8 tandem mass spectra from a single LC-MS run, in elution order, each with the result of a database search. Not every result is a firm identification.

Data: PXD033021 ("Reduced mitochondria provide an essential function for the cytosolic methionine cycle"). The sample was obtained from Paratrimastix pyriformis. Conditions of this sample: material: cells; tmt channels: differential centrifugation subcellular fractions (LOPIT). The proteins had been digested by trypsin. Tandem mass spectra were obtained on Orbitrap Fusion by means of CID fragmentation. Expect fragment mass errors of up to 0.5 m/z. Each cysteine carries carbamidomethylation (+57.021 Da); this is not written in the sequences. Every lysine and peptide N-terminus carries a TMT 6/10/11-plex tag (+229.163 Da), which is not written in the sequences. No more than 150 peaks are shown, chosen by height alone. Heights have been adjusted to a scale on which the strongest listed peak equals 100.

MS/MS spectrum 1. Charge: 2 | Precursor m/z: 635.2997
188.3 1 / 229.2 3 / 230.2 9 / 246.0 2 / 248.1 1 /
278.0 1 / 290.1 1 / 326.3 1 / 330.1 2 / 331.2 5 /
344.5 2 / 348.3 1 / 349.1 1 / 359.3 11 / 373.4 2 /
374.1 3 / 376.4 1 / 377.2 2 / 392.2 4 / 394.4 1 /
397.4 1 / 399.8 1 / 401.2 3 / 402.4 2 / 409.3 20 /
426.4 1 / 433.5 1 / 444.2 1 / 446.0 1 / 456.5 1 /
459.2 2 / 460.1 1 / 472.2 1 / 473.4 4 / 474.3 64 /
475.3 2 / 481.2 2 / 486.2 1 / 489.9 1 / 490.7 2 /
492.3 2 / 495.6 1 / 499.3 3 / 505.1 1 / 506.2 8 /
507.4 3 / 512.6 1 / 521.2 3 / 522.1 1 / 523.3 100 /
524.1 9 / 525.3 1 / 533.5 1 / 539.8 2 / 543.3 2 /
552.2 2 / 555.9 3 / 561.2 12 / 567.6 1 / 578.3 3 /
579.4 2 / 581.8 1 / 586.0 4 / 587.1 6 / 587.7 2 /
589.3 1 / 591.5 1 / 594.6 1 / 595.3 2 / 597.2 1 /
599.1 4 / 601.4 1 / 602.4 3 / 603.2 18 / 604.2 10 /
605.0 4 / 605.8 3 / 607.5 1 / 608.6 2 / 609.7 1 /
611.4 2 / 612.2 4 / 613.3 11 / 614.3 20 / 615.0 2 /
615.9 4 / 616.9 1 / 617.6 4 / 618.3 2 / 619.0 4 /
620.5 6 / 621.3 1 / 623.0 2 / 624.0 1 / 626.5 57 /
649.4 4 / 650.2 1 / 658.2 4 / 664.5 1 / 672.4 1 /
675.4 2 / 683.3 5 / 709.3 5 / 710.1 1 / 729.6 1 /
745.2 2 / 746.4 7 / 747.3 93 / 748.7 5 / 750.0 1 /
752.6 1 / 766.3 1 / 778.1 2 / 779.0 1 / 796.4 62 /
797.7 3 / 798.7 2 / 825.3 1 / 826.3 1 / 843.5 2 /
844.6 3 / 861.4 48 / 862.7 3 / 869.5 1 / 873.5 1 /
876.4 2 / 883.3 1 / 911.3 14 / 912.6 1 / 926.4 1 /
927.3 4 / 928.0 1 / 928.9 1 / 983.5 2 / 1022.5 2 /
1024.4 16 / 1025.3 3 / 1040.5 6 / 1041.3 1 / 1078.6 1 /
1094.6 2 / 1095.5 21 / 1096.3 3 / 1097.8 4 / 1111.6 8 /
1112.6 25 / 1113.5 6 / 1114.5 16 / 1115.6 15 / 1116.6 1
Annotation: y3+ +YAR = 409.3, y4+ +N = 523.3, y6+ +AN[+0.9840] = 709.3, y7+ +S = 796.4, y8+ +D = 911.3, b1+ +E = 359.3, b2+ +D = 474.3, b3+ +S = 561.2, b5+ +AN[+0.9840] = 747.3, b6+ +N = 861.4, b7+ +Y = 1024.4, b8+ +A = 1095.5, y2-NH3+ = 229.2, y3-NH3+ = 392.2, b3-H2O+ = 543.3, b4-H2O+ = 614.3, a1+ = 331.2, p-H2O++ = 626.5, b2+ 13C = 475.3, y4+ 13C = 524.1, b7+ 13C = 1025.3
Peptide matches: {"EDSAN[+0.9840]NYAR": "medium", "EDSANN[+0.9840]YAR": "very low"}
Taxon: Paratrimastix pyriformis

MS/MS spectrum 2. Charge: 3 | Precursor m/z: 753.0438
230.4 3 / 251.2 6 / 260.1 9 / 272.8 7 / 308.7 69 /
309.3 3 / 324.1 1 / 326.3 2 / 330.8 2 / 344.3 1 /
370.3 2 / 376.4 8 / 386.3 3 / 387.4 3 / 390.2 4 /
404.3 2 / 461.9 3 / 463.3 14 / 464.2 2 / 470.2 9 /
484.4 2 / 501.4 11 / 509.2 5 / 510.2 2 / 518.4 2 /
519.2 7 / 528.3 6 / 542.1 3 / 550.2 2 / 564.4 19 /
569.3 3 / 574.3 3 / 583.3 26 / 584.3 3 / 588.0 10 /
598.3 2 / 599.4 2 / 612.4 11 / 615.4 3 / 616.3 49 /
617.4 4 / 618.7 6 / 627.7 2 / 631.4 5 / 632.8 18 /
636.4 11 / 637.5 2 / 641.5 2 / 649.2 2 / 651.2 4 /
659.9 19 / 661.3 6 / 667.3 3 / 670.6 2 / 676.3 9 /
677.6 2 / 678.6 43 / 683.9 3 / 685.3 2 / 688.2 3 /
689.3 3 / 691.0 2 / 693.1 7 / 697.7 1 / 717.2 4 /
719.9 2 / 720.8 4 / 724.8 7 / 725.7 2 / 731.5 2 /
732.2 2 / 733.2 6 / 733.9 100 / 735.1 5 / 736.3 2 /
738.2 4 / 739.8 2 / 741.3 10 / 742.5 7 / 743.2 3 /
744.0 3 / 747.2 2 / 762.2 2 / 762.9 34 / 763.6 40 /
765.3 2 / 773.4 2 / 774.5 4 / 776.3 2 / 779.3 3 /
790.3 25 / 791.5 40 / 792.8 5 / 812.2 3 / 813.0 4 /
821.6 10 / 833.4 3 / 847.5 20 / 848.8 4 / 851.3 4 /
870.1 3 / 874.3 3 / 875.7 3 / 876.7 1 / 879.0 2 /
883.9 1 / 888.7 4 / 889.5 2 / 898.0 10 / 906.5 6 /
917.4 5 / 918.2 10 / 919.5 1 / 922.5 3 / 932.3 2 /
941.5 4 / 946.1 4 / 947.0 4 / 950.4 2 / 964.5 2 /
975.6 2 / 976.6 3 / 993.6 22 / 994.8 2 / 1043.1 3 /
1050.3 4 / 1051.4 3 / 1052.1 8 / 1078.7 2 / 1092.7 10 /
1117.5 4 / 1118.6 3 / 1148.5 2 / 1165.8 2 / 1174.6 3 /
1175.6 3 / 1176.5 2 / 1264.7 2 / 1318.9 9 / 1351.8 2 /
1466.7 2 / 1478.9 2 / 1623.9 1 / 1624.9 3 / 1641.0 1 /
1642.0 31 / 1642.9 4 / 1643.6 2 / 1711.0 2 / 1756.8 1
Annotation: y1+ +K = 376.4, y2+ +S = 463.3, y3+ +T = 564.4, y4+ +N = 678.6, y5+ +I = 791.5, y6+ +D = 906.5, y7+ +S = 993.6, y8+ +V = 1092.7, y10+ +PE = 1318.9, y10++ = 659.9, y12+ +YC = 1642.0, y12++ = 821.6, y13++ +N[+0.9840] = 879.0, b1+ +R = 386.3, b2+ +D = 501.4, b3+ +N[+0.9840] = 616.3, b3++ = 308.7, b4+ +Y = 779.3, b5++ +C = 470.2, b7+ +PE = 1165.8, b7++ = 583.3, b8++ +V = 632.8, b9++ +S = 676.3, b10+ +D = 1466.7, b10++ = 733.9, b11++ +I = 790.3, b12++ +N = 847.5, b13++ +T = 898.0, b14++ +S = 941.5, b5-NH3+ = 922.5, y2+ 13C = 464.2, b3+ 13C = 617.4, y12+ 13C = 1642.9
Peptide matches: {"RDN[+0.9840]YCPEVSDINTSK": "high"}
Elemental formula: C89[13C]8H155N23[15N]2O34S; Theoretical neutral mass: 2256.1098 Da; Taxon: Paratrimastix pyriformis; Order not fixed by the main ion series: P6-E7

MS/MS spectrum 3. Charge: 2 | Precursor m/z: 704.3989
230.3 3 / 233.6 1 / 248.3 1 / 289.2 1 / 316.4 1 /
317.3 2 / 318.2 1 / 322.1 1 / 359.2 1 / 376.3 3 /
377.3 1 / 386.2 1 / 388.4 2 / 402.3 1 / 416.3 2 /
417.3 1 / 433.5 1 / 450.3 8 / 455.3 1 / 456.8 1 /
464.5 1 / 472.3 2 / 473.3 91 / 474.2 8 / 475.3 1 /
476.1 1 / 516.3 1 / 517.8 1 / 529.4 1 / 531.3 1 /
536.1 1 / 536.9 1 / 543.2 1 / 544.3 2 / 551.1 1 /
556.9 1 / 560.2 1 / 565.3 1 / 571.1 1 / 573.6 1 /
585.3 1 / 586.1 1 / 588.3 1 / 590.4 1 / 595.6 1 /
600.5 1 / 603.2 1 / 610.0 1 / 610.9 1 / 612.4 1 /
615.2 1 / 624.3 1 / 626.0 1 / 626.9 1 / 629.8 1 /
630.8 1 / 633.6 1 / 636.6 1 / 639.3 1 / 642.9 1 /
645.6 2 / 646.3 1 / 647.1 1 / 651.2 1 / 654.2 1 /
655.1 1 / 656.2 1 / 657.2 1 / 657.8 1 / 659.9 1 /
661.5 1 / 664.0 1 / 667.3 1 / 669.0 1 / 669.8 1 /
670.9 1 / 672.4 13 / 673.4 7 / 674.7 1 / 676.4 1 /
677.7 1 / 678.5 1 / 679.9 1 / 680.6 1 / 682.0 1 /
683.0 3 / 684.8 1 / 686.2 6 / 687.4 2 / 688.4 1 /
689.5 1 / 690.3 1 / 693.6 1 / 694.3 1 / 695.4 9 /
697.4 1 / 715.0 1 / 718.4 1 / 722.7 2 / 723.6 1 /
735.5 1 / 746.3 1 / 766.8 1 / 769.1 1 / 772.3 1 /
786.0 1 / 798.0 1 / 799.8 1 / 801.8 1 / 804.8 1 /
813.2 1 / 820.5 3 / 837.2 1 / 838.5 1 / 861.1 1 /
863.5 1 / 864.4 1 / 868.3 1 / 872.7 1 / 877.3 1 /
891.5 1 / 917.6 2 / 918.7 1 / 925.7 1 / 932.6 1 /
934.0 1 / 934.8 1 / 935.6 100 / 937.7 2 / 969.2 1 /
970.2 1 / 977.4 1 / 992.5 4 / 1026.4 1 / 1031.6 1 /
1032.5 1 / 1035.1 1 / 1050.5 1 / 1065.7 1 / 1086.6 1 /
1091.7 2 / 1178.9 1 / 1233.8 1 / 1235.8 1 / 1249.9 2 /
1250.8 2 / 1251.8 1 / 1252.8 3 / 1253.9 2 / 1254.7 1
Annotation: y1+ +K = 376.3, y6+ = 935.6, y7+ +G = 992.5, b2+ +SV = 416.3, b4+ +GA = 544.3, b6+ +EF = 820.5, a5+ = 645.6, y2+ or b3+ = 473.3, p-H2O++ = 695.4, y1+ 13C = 377.3, b2+ 13C = 417.3
Peptide matches: {"SVGAEFDPK": "high"}
Elemental formula: C58[13C]8H104N12[15N]2O19; Theoretical neutral mass: 1406.7811 Da; Taxon: Paratrimastix pyriformis; Order not fixed by the main ion series: S1-V2, E5-F6, D7-P8

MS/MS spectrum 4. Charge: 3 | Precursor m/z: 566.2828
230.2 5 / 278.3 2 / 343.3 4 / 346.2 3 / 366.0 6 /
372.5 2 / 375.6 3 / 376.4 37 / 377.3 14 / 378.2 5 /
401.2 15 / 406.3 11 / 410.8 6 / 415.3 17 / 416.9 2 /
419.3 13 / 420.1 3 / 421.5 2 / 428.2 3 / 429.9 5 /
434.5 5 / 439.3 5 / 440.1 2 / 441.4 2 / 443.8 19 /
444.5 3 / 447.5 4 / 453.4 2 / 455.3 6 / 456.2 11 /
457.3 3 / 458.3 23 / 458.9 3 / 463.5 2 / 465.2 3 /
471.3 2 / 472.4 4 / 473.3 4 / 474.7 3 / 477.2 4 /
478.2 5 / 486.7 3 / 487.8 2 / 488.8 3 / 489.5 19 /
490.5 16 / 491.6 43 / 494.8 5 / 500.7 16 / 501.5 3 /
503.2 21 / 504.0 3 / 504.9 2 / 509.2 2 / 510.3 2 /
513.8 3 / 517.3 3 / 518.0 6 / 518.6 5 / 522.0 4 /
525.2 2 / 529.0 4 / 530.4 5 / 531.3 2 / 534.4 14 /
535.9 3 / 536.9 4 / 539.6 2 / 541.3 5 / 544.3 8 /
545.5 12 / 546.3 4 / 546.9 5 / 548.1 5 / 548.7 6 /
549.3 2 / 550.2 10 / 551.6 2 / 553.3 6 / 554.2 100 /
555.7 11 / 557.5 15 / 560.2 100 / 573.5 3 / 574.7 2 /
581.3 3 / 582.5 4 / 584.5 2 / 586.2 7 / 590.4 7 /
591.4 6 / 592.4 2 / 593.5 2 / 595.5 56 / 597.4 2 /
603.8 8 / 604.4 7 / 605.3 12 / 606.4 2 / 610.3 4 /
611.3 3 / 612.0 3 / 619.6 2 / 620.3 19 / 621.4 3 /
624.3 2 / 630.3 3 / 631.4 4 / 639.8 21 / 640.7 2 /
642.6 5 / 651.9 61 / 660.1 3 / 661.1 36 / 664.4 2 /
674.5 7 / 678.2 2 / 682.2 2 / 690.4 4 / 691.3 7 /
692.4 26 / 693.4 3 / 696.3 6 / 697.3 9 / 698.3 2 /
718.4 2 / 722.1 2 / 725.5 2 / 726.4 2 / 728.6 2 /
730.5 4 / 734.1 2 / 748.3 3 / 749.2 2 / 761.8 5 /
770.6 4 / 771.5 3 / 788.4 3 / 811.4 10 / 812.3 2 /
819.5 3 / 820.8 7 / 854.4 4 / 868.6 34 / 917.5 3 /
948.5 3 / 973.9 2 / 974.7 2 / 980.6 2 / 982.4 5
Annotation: y3+ +LMR = 419.3, y4+ +D = 534.4, y5+ +Y = 697.3, y6+ +N = 811.4, y6++ = 406.3, y8++ +HG = 503.2, y10++ +FS = 620.3, b1+ +L = 343.3, b2+ +N[+0.9840] = 458.3, b3+ +F = 605.3, b4+ +S = 692.4, b5++ +H = 415.3, b6++ +G = 443.8, b7++ +N = 500.7, b9++ +YD = 639.8, y3-H2O+ = 401.2, p-H2O+++ = 560.2, y3+ 13C = 420.1, b3+ 13C = 606.4, b4+ 13C = 693.4, y5+ 13C = 698.3, y6+ 13C = 812.3
Peptide matches: {"LN[+0.9840]FSHGNYDLMR": "high"}
Elemental formula: C72[13C]4H114N19[15N]O22S; Theoretical neutral mass: 1695.8242 Da; Order not fixed by the main ion series: L10-R12

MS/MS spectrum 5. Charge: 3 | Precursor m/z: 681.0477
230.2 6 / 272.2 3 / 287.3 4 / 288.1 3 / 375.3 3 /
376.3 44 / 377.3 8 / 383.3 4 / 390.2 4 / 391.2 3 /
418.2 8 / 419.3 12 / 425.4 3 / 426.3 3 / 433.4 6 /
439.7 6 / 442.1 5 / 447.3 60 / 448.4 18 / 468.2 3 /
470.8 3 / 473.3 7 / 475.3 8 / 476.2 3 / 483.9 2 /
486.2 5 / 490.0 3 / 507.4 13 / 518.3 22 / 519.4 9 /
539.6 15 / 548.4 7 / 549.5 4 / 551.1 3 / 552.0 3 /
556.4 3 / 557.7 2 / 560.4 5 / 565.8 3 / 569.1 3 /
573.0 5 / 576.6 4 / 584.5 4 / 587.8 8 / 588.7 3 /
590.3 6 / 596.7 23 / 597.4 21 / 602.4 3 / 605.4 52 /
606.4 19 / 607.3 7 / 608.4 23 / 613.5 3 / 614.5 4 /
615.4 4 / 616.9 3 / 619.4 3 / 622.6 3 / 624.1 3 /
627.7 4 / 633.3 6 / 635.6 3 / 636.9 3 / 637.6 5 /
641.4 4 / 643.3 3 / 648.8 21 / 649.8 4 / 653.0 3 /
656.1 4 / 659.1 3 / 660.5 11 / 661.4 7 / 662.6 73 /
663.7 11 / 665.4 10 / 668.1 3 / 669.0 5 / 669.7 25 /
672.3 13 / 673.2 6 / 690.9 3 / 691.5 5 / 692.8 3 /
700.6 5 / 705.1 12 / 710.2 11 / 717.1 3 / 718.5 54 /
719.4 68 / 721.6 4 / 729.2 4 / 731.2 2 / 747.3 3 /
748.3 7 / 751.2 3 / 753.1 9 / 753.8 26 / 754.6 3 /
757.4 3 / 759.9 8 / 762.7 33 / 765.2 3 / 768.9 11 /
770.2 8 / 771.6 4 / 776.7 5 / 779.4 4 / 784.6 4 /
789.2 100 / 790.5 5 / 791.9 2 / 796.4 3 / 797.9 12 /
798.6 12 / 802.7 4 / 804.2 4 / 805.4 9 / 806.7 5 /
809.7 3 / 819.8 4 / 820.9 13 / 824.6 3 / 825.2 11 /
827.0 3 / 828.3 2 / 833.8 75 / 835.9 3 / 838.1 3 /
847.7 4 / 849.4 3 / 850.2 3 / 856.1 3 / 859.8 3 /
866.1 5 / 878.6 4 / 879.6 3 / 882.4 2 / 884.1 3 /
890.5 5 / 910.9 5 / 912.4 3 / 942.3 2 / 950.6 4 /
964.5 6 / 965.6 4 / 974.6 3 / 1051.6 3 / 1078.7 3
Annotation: y1+ +K = 376.3, y2+ +A = 447.3, y3+ +A = 518.3, y4+ +S = 605.4, y5+ +L = 718.5, y12++ = 753.1, b1+ +G = 287.3, b8++ = 539.6, b9++ +N[+0.9840] = 596.7, b10++ +M = 662.6, b11++ +L = 719.4, b12++ +S = 762.7, b13++ +A = 797.9, b14++ +A = 833.8, b9-H2O++ = 587.8, y1+ 13C = 377.3, y2+ 13C = 448.4, y4+ 13C = 606.4
Peptide matches: {"GHLNNIAQN[+0.9840]MLSAAK": "medium", "GHLNNIAQ[+0.9840]NMLSAAK": "very low"}

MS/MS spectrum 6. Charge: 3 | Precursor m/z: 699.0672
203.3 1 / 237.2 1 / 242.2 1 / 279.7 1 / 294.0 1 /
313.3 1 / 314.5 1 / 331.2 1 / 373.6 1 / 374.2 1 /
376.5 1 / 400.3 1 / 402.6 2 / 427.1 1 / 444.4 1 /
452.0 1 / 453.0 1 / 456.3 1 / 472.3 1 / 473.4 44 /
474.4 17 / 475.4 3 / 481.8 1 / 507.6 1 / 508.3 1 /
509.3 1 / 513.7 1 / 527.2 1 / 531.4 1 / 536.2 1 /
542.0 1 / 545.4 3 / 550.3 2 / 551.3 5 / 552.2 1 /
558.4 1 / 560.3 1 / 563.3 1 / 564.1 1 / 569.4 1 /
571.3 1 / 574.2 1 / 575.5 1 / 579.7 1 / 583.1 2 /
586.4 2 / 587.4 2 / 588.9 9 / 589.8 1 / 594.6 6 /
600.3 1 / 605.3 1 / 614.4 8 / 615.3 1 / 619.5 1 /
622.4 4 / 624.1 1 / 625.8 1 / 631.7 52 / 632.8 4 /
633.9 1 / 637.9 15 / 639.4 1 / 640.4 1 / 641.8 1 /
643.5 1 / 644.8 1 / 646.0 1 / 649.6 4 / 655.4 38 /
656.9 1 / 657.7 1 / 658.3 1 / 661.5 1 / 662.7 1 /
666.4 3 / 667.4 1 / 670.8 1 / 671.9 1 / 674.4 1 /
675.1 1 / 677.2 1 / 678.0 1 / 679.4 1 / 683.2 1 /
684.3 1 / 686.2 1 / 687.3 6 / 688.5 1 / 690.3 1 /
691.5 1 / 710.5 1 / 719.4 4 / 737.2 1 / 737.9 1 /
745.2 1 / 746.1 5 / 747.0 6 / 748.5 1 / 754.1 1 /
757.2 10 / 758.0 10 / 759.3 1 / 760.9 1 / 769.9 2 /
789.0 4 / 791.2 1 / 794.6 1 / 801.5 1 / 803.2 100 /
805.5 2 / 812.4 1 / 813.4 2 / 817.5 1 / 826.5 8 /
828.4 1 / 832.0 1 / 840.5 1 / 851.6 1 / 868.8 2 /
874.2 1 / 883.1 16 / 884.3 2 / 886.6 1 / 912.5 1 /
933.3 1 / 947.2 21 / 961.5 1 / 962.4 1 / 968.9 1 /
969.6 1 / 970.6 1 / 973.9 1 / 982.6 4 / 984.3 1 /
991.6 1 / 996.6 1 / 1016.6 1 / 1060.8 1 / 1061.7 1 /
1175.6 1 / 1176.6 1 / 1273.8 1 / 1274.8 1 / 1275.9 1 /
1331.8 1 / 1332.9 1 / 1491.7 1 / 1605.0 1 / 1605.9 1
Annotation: y8+ = 868.8, b8++ = 550.3, b9++ +Q = 614.4, b11++ +PI = 719.4, b13++ +TL = 826.5, b14++ +L = 883.1, b14+++ = 588.9, b15++ +Q = 947.2, b15+++ = 631.7, b16++ +A = 982.6, b16+++ = 655.4
Peptide matches: {"RGDGLAYHQPITLLQAL": "high"}
Elemental formula: C92[13C]4H156N25[15N]O26; Theoretical neutral mass: 2094.1789 Da; Taxon: Paratrimastix pyriformis; Order not fixed by the main ion series: R1-H8, P10-I11, T12-L13

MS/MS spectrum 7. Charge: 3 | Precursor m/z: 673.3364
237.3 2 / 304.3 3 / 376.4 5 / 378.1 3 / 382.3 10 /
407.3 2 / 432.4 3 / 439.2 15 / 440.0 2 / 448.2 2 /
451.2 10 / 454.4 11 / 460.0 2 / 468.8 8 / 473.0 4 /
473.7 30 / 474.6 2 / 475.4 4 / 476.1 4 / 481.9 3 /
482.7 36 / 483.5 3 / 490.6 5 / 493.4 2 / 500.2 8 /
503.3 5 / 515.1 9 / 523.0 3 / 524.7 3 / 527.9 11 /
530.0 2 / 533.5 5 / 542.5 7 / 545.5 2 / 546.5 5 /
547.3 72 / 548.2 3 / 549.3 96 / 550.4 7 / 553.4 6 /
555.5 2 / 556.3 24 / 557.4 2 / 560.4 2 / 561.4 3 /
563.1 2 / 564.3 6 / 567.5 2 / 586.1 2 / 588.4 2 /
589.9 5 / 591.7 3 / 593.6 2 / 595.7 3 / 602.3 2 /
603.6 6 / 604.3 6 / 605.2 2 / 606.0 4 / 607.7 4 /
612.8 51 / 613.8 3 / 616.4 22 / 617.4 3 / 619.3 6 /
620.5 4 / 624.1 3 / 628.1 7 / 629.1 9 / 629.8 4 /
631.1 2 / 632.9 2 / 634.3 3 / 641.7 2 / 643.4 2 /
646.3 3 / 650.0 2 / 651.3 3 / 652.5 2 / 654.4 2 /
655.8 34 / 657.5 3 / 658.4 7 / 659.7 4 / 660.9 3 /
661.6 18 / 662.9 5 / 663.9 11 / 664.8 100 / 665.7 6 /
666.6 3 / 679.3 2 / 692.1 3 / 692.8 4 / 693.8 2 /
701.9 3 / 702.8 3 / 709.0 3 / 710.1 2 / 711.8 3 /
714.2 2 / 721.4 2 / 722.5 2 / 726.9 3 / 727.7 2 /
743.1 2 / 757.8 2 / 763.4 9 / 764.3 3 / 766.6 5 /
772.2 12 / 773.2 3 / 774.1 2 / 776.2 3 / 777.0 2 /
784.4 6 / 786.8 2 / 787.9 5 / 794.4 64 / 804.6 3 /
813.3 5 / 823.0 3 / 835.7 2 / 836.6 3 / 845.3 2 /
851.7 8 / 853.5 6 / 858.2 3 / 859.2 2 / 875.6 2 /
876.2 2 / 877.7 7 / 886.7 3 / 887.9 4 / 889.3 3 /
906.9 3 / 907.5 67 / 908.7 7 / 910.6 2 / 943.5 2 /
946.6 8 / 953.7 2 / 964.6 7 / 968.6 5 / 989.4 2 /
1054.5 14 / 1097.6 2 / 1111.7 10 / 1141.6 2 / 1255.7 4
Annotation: y3+ +FER = 451.2, y4+ +I = 564.3, y5+ +D = 679.3, y6+ +N[+0.9840] = 794.4, y7+ +I = 907.5, y7++ = 454.4, y8+ +F = 1054.5, y8++ = 527.9, y9+ +S = 1141.6, y10+ +N = 1255.7, b3+ +AMA = 503.3, b4+ +I = 616.4, b5+ +M[+15.9949] = 763.4, b5++ = 382.3, b6++ +N = 439.2, b7++ +S = 482.7, b8+ +F = 1111.7, b8++ = 556.3, b9++ +I = 612.8, b7-H2O+ = 946.6, b7-H2O++ = 473.7, b10-H2O++ = 661.6, b8-H2O++ or y4-NH3+ = 547.3, b4+ 13C = 617.4, b5+ 13C = 764.3, y7+ 13C = 908.7
Peptide matches: {"AMAIM[+15.9949]NSFIN[+0.9840]DIFER": "fairly high"}
Elemental formula: C86[13C]4H141N20[15N]O27S2; Theoretical neutral mass: 2016.9852 Da; Taxon: Paratrimastix pyriformis; Order not fixed by the main ion series: A1-A3, F13-R15

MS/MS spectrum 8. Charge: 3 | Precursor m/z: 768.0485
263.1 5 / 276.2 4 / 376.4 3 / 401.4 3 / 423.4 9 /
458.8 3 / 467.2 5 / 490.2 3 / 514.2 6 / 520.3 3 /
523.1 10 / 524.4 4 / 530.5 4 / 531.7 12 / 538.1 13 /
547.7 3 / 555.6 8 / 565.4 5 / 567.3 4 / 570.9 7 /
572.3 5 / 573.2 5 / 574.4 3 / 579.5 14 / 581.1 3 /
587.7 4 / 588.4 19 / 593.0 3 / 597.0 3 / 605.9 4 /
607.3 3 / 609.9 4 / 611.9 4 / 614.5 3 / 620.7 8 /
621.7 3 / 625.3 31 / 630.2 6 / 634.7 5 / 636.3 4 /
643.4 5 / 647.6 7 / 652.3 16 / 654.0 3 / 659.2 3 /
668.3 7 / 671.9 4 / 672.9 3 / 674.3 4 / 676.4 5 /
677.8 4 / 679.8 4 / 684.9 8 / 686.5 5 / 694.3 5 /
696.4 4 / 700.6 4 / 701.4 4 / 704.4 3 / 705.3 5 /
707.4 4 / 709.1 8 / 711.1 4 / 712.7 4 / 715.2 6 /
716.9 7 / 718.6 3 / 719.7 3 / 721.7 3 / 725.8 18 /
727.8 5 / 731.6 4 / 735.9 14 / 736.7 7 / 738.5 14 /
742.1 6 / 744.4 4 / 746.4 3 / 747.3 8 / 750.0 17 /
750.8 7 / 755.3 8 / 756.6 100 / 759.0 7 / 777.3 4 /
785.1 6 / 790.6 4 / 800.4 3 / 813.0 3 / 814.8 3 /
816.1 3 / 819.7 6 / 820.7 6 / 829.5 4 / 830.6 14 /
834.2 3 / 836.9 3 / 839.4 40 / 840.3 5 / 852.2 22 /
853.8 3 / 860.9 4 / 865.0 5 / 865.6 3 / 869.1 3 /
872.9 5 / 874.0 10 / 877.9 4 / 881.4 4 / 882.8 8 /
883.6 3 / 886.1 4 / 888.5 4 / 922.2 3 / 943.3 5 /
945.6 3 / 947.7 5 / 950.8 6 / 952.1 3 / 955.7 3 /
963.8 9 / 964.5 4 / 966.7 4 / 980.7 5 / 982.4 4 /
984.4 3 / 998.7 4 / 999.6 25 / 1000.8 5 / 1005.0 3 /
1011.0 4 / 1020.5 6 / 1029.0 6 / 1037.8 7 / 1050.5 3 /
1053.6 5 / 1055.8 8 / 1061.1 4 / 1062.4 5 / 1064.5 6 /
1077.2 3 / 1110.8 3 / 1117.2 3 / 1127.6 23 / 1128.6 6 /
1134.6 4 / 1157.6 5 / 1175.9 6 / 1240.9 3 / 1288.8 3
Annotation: y2+ +TR = 276.2, y3+ +F = 423.4, y4+ +D = 538.1, y5+ +S = 625.3, y6+ +L = 738.5, y7+ +N = 852.2, y8+ +F = 999.6, y9+ +Q = 1127.6, b7+ = 1062.4, b8++ +I = 588.4, b9++ +Q = 652.3, b10++ +F = 725.8, b12++ +NL = 839.4, b8-H2O++ = 579.5, b12-H2O++ = 830.6, b13-H2O++ = 874.0, y8+ 13C = 1000.8, y9+ 13C = 1128.6
Peptide matches: {"LDDGW[+3.9949]NQIQFNLSDFTR": "fairly high"}
Elemental formula: C99[13C]4H153N26[15N]O33; Theoretical neutral mass: 2301.1229 Da; Taxon: Paratrimastix pyriformis; Order not fixed by the main ion series: L1-Q7, T16-R17